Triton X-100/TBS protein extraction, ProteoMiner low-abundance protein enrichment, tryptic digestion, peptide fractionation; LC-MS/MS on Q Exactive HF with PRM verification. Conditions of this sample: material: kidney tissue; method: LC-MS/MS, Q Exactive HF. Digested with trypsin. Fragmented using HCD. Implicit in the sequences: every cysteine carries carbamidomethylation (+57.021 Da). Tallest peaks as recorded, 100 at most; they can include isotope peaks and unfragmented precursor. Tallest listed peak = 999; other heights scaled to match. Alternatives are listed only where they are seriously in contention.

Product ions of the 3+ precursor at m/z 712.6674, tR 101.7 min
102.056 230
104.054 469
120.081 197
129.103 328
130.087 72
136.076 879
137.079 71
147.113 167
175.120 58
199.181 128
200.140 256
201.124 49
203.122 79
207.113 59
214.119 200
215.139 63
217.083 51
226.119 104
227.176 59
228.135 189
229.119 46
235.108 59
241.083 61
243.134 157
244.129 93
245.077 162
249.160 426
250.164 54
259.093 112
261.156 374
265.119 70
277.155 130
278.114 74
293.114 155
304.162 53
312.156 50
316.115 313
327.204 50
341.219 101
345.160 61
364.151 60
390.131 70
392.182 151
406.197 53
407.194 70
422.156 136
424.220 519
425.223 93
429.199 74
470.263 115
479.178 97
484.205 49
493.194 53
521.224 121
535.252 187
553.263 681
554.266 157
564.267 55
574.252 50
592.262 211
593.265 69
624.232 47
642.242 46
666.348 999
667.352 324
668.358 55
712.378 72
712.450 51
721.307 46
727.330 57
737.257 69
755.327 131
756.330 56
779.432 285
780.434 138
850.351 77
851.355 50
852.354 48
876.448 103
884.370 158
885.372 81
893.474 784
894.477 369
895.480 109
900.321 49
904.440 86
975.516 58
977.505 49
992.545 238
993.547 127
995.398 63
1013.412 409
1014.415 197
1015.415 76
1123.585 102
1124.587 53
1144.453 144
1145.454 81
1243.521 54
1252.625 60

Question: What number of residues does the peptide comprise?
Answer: 17 amino acid residues.

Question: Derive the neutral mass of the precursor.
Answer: Evaluating 3 × (m/z − 1.00728) gives 2134.980 Da.

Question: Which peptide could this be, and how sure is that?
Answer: YLDEAYEEMVNIIEYNK, probability 99%

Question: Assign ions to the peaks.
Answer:
| m/z | ion |
|---|---|
| 102.056 | imm E |
| 104.054 | imm M |
| 129.103 | y1-H2O |
| 130.087 | y1-NH3 |
| 136.076 | imm Y |
| 137.079 | imm Y iso1 |
| 147.113 | y1 |
| 199.181 | internal II-CO |
| 200.140 | internal NI-CO |
| 201.124 | internal LD-CO |
| 207.113 | internal AY-CO |
| 214.119 | internal VN |
| 215.139 | internal IE-CO |
| 217.083 | internal DE-CO |
| 227.176 | internal II |
| 228.135 | internal NI |
| 229.119 | internal LD |
| 235.108 | internal AY |
| 241.083 | internal EE-H2O |
| 243.134 | internal IE |
| 244.129 | y2-NH3 |
| 245.077 | internal DE |
| 249.160 | a2 |
| 250.164 | a2 iso1 |
| 259.093 | internal EE |
| 261.156 | y2 |
| 265.119 | internal YE-CO |
| 277.155 | b2 |
| 278.114 | internal YN |
| 293.114 | internal YE |
| 316.115 | internal DEA |
| 327.204 | internal VNI |
| 341.219 | internal NII |
| 345.160 | internal MVN |
| 364.151 | internal EAY |
| 390.131 | internal EEM |
| 392.182 | b3 |
| 406.197 | internal IEY |
| 407.194 | y3-NH3 |
| 422.156 | internal YEE |
| 424.220 | y3 |
| 425.223 | y3 iso1 |
| 429.199 | internal LDEA |
| 470.263 | internal NIIE |
| 479.178 | internal DEAY |
| 493.194 | internal EAYE |
| 521.224 | b4 |
| 535.252 | y4-H2O |
| 553.263 | y4 |
| 554.266 | y4 iso1 |
| 564.267 | a5 |
| 574.252 | b5-H2O |
| 592.262 | b5 |
| 593.265 | b5 iso1 |
| 666.348 | y5 |
| 667.352 | y5 iso1 |
| 668.358 | y5 iso2 |
| 727.330 | a6 |
| 755.327 | b6 |
| 756.330 | b6 iso1 |
| 779.432 | y6 |
| 780.434 | y6 iso1 |
| 876.448 | y7-NH3 |
| 884.370 | b7 |
| 885.372 | b7 iso1 |
| 893.474 | y7 |
| 894.477 | y7 iso1 |
| 895.480 | y7 iso2 |
| 975.516 | y8-NH3 |
| 992.545 | y8 |
| 993.547 | y8 iso1 |
| 995.398 | b8-H2O |
| 1013.412 | b8 |
| 1014.415 | b8 iso1 |
| 1015.415 | b8 iso2 |
| 1123.585 | y9 |
| 1124.587 | y9 iso1 |
| 1144.453 | b9 |
| 1145.454 | b9 iso1 |
| 1243.521 | b10 |
| 1252.625 | y10 |

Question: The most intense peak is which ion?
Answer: It is y5 at m/z 666.348: the last 5 residues (IEYNK), charge 1+.

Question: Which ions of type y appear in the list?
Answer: y1, y2, y3, y4, y5, y6, y7, y8, y9 and y10.

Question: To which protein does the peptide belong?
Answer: Myotubularin-related protein 9 (MTMR9, Q96QG7), residues 507 to 523.

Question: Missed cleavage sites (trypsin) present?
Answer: No missed sites.